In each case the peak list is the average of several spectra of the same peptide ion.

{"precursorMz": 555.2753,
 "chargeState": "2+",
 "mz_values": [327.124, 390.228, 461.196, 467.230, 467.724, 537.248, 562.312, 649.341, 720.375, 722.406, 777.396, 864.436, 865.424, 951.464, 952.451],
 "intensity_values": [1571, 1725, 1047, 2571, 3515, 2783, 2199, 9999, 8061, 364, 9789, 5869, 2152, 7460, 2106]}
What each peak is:
y7 649.341
y9 777.396
y8 720.375
y11 951.464
y10 864.436
y11-NH3^2 467.724
y11-H2O^2 467.230
y6 562.312
y11 iso1 952.451
y4 390.228
b6 461.196
Call: ASSSGASTATAAK
Chance of being right: 0.99
Other contenders: n/a
PTMs: none | Backbone bonds with an ion: 7 of 12

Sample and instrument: The sample material stems from Zea mays. Fragmented by CID.